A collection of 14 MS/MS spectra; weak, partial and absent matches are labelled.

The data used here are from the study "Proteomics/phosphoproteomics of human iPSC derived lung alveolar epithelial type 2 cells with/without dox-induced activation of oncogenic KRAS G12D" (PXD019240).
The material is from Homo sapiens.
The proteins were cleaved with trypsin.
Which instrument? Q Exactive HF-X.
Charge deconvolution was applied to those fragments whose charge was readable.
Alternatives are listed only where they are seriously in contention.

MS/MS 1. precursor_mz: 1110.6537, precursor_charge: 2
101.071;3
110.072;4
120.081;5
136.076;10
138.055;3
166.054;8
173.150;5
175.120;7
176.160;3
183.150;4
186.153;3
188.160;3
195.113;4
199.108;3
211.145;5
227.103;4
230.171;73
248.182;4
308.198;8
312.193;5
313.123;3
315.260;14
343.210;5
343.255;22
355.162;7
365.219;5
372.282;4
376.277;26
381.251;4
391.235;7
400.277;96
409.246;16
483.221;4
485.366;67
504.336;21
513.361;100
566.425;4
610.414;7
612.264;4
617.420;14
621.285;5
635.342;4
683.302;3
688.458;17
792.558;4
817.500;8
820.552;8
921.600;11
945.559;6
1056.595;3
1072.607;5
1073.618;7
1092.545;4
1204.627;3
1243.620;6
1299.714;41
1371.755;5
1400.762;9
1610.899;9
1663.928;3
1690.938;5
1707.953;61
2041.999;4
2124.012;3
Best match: [+229.1629]-LGLPPLTPEQQEALQK[+229.1629] (confident)
Formula: C95[13C]8H172N22[15N]2O29; Calculated monoisotopic mass: 2219.2931 Da; Bonds covered: 13 of 15; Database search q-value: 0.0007; Protein's organism: Homo sapiens; Measured neutral mass: 2219.293 Da
Fragment annotation: y1 +K[+229.1629] = 376.277; y2 +Q = 504.336; y3 +L = 617.420; y4 +A = 688.458; y5 +E = 817.500; y6 +Q = 945.559; y7 +Q = 1073.618; y9 +PE = 1299.714; y10 +T = 1400.762; y12 +PL = 1610.899; y13 +P = 1707.953; b1 +[+229.1629]-L = 343.255; b2 +G = 400.277; b3 +L = 513.361; b4 +P = 610.414; b6 +PL = 820.552; b7 +T = 921.600; y7-17 = 1056.595; y13-17 = 1690.938; a1 = 315.260; a2 = 372.282; a3 = 485.366; a6 = 792.558; internal LP-28 = 183.150; internal PP = 195.113; internal TP = 199.108; internal LP = 211.145; internal PE = 227.103; internal LPP = 308.198; internal PLT = 312.193; internal PEQ = 355.162; internal GLPP = 365.219; internal PPLT = 409.246; internal PEQQ = 483.221; internal PEQQE = 612.264; internal PPLTPE = 635.342; internal PEQQEA = 683.302; Imm-Q = 101.071; intact tag = 230.171

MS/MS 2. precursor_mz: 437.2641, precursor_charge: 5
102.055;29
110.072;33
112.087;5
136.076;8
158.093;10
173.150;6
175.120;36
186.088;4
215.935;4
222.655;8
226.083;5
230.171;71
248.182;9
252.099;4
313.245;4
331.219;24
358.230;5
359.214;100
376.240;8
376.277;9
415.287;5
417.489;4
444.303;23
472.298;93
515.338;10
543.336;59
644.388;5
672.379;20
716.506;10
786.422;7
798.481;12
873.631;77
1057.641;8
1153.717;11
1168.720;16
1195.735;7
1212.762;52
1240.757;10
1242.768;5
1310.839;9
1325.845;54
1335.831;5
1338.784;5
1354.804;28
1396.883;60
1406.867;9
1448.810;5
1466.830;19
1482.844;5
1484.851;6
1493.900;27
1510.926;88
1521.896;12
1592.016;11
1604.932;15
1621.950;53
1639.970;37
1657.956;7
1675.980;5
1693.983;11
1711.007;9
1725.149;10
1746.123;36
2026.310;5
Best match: [+229.1629]-EIAENALGK[+229.1629]HK[+229.1629]ER (confident)
Formula: C87[13C]12H167N24[15N]3O27; Calculated monoisotopic mass: 2181.2838 Da; Bonds covered: 10 of 12; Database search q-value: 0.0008; Protein's organism: Homo sapiens; Measured neutral mass: 2181.284 Da
Fragment annotation: y1 +R = 175.120; y4 +HK[+229.1629]E = 798.481; y6 +GK[+229.1629] = 1212.762; y7 +L = 1325.845; y8 +A = 1396.883; y9 +N = 1510.926; y10 +E = 1639.970; y11 +A = 1711.007; b1 +[+229.1629]-E = 359.214; b2 +I = 472.298; b3 +A = 543.336; b4 +E = 672.379; b5 +N = 786.422; b10 = 1521.896; y1-17 = 158.093; y6-17 = 1195.735; y9-17 = 1493.900; y10-18 = 1621.950; y11-17 = 1693.983; a2 = 444.303; a3 = 515.338; a4 = 644.388; internal NA = 186.088; internal GK[+229.1629] = 415.287; Imm-E = 102.055; Imm-H = 110.072; Imm-R-17 = 112.087; intact tag = 230.171

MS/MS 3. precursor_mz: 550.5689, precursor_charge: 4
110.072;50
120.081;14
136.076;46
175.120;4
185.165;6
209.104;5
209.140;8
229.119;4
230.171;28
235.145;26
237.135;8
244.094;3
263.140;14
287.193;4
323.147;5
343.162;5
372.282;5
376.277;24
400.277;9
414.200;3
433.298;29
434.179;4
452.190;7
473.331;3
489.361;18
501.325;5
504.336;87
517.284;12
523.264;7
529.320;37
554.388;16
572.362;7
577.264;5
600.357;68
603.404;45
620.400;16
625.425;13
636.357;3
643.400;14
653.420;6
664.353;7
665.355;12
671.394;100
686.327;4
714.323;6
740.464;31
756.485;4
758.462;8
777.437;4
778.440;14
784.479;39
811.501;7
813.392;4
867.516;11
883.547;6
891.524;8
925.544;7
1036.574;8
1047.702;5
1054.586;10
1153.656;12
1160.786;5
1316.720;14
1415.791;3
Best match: [+229.1629]-GLEAALVYVENAHVAGK[+229.1629] (confident)
Formula: C94[13C]8H165N23[15N]2O28; Calculated monoisotopic mass: 2198.2465 Da; Bonds covered: 16 of 16; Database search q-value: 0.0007; Protein's organism: Homo sapiens; Measured neutral mass: 2198.246 Da
Fragment annotation: y1 +K[+229.1629] = 376.277; y2 +G = 433.298; y3 +A = 504.336; y4 +V = 603.404; y5 +H = 740.464; y6 +A = 811.501; y7 +N = 925.544; y8 +E = 1054.586; y9 +V = 1153.656; y10 +Y = 1316.720; y11 +V = 1415.791; b1 +[+229.1629]-G = 287.193; b2 +L = 400.277; b3 +E = 529.320; b4 +A = 600.357; b5 +A = 671.394; b6 +L = 784.479; b7 +V = 883.547; y8-18 = 1036.574; a2 = 372.282; a3 = 501.325; a4 = 572.362; a5 = 643.400; a6 = 756.485; internal AH = 209.104; internal HV-28 = 209.140; internal VE = 229.119; internal VY-28 = 235.145; internal HV = 237.135; internal EN = 244.094; internal VY = 263.140; internal NAH = 323.147; internal VEN = 343.162; internal VENA = 414.200; internal ENAH = 452.190; Imm-H = 110.072; Imm-Y = 136.076; intact tag = 230.171

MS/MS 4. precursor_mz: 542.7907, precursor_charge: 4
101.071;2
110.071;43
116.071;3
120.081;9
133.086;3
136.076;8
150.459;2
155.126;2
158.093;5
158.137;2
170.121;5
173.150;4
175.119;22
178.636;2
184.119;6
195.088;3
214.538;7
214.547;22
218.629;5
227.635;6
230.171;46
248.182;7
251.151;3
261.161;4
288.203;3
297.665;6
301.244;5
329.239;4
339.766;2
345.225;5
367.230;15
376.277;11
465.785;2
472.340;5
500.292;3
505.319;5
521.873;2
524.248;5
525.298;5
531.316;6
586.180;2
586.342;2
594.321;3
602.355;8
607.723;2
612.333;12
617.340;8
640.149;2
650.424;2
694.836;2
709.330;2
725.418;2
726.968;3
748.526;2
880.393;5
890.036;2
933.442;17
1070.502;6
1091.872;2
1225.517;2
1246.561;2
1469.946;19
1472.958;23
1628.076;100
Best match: [+229.1629]-HSASLIFLHGSGDSGQGLR (confident)
Formula: C91[13C]4H151N28[15N]O29; Calculated monoisotopic mass: 2167.1337 Da; Bonds covered: 11 of 18; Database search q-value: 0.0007; Protein's organism: Homo sapiens; Measured neutral mass: 2167.134 Da
Fragment annotation: y1 +R = 175.119; y2 +L = 288.203; y3 +G = 345.225; y6 +SGQ = 617.340; y10 = 933.442; y11 +H = 1070.502; b1 +[+229.1629]-H = 367.230; b1^2 = 184.119; b2^2 +S = 227.635; b3 +A = 525.298; b4 +S = 612.333; b5 +L = 725.418; y1-17 = 158.093; b2-18^2 = 218.629; b4-18 = 594.321; b4-18^2 = 297.665; Imm-Q = 101.071; Imm-H = 110.071; Imm-F = 120.081; intact tag = 230.171

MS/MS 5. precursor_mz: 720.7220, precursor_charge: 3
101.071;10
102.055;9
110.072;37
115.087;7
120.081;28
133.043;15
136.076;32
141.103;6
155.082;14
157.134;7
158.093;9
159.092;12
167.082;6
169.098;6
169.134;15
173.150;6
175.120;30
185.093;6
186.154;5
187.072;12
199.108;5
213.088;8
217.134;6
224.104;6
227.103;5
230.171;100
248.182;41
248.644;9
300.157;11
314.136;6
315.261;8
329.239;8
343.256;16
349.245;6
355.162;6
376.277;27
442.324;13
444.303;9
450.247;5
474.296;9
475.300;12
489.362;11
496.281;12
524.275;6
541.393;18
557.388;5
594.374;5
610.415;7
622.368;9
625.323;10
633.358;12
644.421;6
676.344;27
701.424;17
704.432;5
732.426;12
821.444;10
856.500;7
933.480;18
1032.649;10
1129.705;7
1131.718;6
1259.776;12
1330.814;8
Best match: [+229.1629]-VLVC[+57.0215]IC[+57.0215]GPVPFTEQGVR (fairly confident)
Formula: C93[13C]4H159N24[15N]O26S2; Calculated monoisotopic mass: 2159.1434 Da; Bonds covered: 6 of 16; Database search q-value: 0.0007; Protein's organism: Homo sapiens; Measured neutral mass: 2159.144 Da
Fragment annotation: y1 +R = 175.120; y8 = 933.480; b1 +[+229.1629]-V = 329.239; b2 +L = 442.324; b3 +V = 541.393; b4 +C[+57.0215] = 701.424; y1-17 = 158.093; Imm-Q = 101.071; Imm-E = 102.055; Imm-F = 120.081; Imm-C(cam) = 133.043; intact tag = 230.171

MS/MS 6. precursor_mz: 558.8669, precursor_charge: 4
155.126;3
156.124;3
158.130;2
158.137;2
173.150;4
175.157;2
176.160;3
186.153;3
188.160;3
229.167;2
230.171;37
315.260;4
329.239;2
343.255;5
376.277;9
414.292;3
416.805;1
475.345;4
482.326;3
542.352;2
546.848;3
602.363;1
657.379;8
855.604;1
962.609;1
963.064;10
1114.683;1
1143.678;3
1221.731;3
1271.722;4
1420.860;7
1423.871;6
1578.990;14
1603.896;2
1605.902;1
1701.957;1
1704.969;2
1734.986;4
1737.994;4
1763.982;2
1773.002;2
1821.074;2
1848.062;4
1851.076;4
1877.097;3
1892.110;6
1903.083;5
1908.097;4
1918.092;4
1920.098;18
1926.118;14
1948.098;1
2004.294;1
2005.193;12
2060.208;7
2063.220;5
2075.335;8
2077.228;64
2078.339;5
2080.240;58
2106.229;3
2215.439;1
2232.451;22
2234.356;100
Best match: [+229.1629]-VAK[+229.1629]VTVK[+229.1629]SENLK[+229.1629] (tentative)
Measured neutral mass: 2231.438 Da
Fragment annotation: y1 +K[+229.1629] = 376.277; b1 +[+229.1629]-V = 329.239; parent = 2232.451; intact tag = 230.171

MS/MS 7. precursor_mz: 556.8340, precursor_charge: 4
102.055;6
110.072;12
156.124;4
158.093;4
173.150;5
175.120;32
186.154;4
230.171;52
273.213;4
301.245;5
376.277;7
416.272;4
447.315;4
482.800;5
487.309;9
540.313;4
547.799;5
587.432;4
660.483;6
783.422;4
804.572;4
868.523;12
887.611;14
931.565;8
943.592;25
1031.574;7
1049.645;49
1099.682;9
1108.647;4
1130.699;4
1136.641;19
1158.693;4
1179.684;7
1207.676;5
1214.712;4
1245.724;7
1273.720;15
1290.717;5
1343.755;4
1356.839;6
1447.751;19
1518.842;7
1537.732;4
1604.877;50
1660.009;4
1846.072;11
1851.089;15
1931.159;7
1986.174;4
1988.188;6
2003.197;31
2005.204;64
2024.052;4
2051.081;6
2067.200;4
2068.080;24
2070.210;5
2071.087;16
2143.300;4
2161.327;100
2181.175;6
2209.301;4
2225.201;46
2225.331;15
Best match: [+229.1629]-SQK[+229.1629]EINDM[+15.9949]K[+229.1629]AK[+229.1629] (fairly confident)
Formula: C85[13C]16H174N20[15N]4O28S; Calculated monoisotopic mass: 2223.3068 Da; Bonds covered: 6 of 10; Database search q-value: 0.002; Protein's organism: Homo sapiens; Measured neutral mass: 2223.307 Da
Fragment annotation: y1 +K[+229.1629] = 376.277; y2 +A = 447.315; y3 +K[+229.1629] = 804.572; b4 = 931.565; b6 +IN = 1158.693; b7 +D = 1273.720; y4-64 = 887.611; a6 = 1130.699; a7 = 1245.724; Imm-E = 102.055; intact tag = 230.171

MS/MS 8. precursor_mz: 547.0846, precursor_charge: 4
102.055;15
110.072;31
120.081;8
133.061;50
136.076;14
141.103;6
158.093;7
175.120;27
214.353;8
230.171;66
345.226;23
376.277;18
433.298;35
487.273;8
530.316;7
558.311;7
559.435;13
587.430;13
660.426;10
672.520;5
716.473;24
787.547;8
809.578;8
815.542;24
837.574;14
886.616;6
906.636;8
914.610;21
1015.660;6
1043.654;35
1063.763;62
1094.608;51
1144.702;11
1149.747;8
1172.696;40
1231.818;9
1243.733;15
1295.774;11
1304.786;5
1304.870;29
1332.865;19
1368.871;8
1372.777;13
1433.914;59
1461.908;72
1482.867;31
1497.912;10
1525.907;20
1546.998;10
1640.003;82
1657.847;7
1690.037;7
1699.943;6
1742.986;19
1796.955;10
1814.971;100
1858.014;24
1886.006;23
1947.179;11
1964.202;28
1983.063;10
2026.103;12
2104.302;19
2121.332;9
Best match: [+229.1629]-K[+229.1629]K[+229.1629]FM[+15.9949]GTELNGK[+229.1629] (fairly confident)
Formula: C87[13C]16H173N19[15N]4O25S; Calculated monoisotopic mass: 2184.3112 Da; Bonds covered: 4 of 10; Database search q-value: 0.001; Protein's organism: Homo sapiens; Measured neutral mass: 2184.309 Da
Fragment annotation: y1 +K[+229.1629] = 376.277; y2 +G = 433.298; y4 +LN = 660.426; b1 +[+229.1629]-K[+229.1629] = 587.430; b7 = 1525.907; y3-17 = 530.316; b5-64 = 1231.818; b6-64 = 1332.865; b7-64 = 1461.908; a1 = 559.435; a3 = 1063.763; a7 = 1497.912; Imm-E = 102.055; Imm-F = 120.081; intact tag = 230.171

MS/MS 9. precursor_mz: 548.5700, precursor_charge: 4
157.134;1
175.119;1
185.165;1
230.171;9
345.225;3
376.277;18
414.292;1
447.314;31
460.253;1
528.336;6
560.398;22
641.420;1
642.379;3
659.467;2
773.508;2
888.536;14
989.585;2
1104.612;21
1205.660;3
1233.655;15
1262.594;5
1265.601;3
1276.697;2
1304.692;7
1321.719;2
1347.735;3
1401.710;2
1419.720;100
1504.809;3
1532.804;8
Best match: [+229.1629]-WK[+229.1629]DTDEADLVLAK[+229.1629] (confident)
Formula: C91[13C]12H166N19[15N]3O29; Calculated monoisotopic mass: 2190.2505 Da; Bonds covered: 11 of 12; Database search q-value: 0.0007; Protein's organism: Homo sapiens; Measured neutral mass: 2190.251 Da
Fragment annotation: y1 +K[+229.1629] = 376.277; y2 +A = 447.314; y3 +L = 560.398; y4 +V = 659.467; b2 +[+229.1629]-WK[+229.1629] = 773.508; b3 +D = 888.536; b4 +T = 989.585; b5 +D = 1104.612; b6 +E = 1233.655; b7 +A = 1304.692; b8 +D = 1419.720; b9 +L = 1532.804; b8-18 = 1401.710; a6 = 1205.660; a7 = 1276.697; a9 = 1504.809; intact tag = 230.171

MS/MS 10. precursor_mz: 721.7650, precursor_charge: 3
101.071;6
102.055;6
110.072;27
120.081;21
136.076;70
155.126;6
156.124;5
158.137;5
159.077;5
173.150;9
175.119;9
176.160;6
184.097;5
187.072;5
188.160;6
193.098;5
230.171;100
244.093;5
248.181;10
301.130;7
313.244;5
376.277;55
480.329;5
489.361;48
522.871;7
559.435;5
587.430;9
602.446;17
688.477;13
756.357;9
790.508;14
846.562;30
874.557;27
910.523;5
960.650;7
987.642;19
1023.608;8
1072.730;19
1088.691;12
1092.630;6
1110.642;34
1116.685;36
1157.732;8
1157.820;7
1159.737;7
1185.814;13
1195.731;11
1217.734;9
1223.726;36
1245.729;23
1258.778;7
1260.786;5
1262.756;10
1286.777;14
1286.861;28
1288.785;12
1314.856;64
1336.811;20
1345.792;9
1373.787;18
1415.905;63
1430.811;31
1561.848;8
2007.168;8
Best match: [+229.1629]-K[+229.1629]TWLEEQGMILK[+229.1629] (confident)
Formula: C91[13C]12H170N19[15N]3O25S; Calculated monoisotopic mass: 2162.2742 Da; Bonds covered: 11 of 11; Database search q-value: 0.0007; Protein's organism: Homo sapiens; Measured neutral mass: 2162.273 Da
Fragment annotation: y1 +K[+229.1629] = 376.277; y2 +L = 489.361; y3 +I = 602.446; y5 +GM = 790.508; b1 +[+229.1629]-K[+229.1629] = 587.430; b2 +T = 688.477; b3 +W = 874.557; b4 +L = 987.642; b5 +E = 1116.685; b6 +E = 1245.729; b7 +Q = 1373.787; b8 +G = 1430.811; b9 +M = 1561.848; a1 = 559.435; a3 = 846.562; a5 = 1088.691; a6 = 1217.734; a7 = 1345.792; Imm-Q = 101.071; Imm-E = 102.055; intact tag = 230.171

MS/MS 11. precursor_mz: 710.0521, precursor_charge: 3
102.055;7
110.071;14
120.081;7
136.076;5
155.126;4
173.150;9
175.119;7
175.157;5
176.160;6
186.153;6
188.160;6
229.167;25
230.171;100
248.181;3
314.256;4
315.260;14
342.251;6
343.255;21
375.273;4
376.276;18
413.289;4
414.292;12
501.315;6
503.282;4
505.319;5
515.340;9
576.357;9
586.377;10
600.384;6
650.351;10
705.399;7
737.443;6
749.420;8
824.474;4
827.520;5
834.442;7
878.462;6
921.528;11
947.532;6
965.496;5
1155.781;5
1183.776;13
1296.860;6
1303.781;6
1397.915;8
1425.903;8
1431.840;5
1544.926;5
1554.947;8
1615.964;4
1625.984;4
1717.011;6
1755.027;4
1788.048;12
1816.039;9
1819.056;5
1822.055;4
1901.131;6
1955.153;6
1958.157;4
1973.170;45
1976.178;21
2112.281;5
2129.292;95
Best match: [+229.1629]-WSFVESLEPSHVVQVR (fairly confident)
Formula: C95[13C]4H151N24[15N]O27; Calculated monoisotopic mass: 2127.1316 Da; Bonds covered: 11 of 15; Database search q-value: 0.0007; Protein's organism: Homo sapiens; Measured neutral mass: 2127.134 Da
Fragment annotation: y1 +R = 175.119; y4 +VQV = 501.315; y5 +V = 600.384; y6 +H = 737.443; y7 +S = 824.474; y8 +P = 921.528; b2 +[+229.1629]-WS = 503.282; b3 +F = 650.351; b4 +V = 749.420; b5 +E = 878.462; b6 +S = 965.496; Imm-E = 102.055; Imm-H = 110.071; Imm-F = 120.081; intact tag = 230.171

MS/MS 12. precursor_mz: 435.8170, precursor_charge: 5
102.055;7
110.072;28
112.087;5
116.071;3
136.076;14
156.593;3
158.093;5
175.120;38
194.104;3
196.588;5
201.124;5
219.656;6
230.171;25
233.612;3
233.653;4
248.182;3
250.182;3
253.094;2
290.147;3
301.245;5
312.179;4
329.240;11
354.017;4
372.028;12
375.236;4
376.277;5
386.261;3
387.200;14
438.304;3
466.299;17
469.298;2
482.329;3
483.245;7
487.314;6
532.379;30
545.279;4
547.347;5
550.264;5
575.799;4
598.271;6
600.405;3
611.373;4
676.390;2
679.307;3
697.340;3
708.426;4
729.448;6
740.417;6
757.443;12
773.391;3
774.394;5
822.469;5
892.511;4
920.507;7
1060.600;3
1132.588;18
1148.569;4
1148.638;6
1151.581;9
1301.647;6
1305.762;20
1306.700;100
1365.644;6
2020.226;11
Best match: [+229.1629]-VHLENM[+15.9949]GSHDIVDGNHR (confident)
Formula: C87[13C]4H144N29[15N]O30S; Calculated monoisotopic mass: 2174.0490 Da; Bonds covered: 10 of 16; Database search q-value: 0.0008; Measured neutral mass: 2174.049 Da
Fragment annotation: y1 +R = 175.120; y2 +H = 312.179; y2^2 = 156.593; y4 +GN = 483.245; y5 +D = 598.271; y6 +V = 697.340; b1 +[+229.1629]-V = 329.240; b2 +H = 466.299; b2^2 = 233.653; b4 +LE = 708.426; b5 +N = 822.469; b10 = 1365.644; y1-17 = 158.093; y4-17^2 = 233.612; b10-64 = 1301.647; a1 = 301.245; a2 = 438.304; Imm-E = 102.055; Imm-H = 110.072; Imm-R-17 = 112.087; intact tag = 230.171

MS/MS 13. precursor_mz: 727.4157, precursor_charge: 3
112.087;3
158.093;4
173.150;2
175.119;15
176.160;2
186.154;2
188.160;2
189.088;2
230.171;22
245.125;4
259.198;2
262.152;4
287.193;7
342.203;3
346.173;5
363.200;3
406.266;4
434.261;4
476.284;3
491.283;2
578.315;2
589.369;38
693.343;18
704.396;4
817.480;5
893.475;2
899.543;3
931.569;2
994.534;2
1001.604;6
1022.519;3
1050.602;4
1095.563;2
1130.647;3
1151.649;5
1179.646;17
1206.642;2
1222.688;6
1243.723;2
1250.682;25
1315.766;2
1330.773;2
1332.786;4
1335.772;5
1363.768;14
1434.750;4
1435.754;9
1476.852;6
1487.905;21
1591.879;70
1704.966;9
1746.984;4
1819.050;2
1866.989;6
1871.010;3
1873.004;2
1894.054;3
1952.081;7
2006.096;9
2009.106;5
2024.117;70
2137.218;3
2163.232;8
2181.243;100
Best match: [+229.1629]-GFGSDK[+229.1629]EAILDIITSR (confident)
Formula: C91[13C]8H164N22[15N]2O30; Calculated monoisotopic mass: 2179.2254 Da; Bonds covered: 15 of 15; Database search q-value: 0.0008; Protein's organism: Homo sapiens; Measured neutral mass: 2179.225 Da
Fragment annotation: y1 +R = 175.119; y2 +S = 262.152; y3 +T = 363.200; y4 +I = 476.284; y5 +I = 589.369; y6 +D = 704.396; y7 +L = 817.480; y9 +AI = 1001.604; y10 +E = 1130.647; y11 +K[+229.1629] = 1487.905; y14 +GSD = 1746.984; y15 +F = 1894.054; b1 +[+229.1629]-G = 287.193; b2 +F = 434.261; b3 +G = 491.283; b4 +S = 578.315; b5 +D = 693.343; b6 +K[+229.1629] = 1050.602; b7 +E = 1179.646; b8 +A = 1250.682; b9 +I = 1363.768; b10 +L = 1476.852; b11 +D = 1591.879; b12 +I = 1704.966; y1-17 = 158.093; y2-17 = 245.125; y3-17 = 346.173; a1 = 259.198; a2 = 406.266; a7 = 1151.649; a8 = 1222.688; a9 = 1335.772; internal TS = 189.088; internal ILD = 342.203; Imm-R-17 = 112.087; intact tag = 230.171

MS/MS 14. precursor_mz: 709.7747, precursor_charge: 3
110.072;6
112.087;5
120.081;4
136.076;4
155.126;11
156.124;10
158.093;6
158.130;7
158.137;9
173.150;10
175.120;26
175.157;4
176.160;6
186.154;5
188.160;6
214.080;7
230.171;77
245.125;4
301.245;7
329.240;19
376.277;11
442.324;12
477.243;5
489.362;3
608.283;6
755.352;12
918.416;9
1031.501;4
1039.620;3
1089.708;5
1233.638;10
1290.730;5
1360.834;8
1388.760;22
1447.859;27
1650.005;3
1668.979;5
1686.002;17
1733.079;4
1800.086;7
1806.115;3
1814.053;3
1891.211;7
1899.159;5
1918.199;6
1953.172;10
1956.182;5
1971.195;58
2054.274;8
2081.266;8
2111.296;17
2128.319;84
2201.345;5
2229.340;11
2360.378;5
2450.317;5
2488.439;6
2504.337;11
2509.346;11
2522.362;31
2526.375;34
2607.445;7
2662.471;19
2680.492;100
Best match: [+229.1629]-VIPLDRDNK[+229.1629]ELK[+229.1629] (fairly confident)
Formula: C87[13C]12H170N21[15N]3O26; Calculated monoisotopic mass: 2126.3032 Da; Bonds covered: 6 of 11; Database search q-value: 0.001; Protein's organism: Homo sapiens; Measured neutral mass: 2126.302 Da
Fragment annotation: y1 +K[+229.1629] = 376.277; y2 +L = 489.362; y5 +NK[+229.1629]E = 1089.708; y7 +RD = 1360.834; y10 +PLD = 1686.002; b1 +[+229.1629]-V = 329.240; b2 +I = 442.324; y10-17 = 1668.979; a1 = 301.245; Imm-R-17 = 112.087; intact tag = 230.171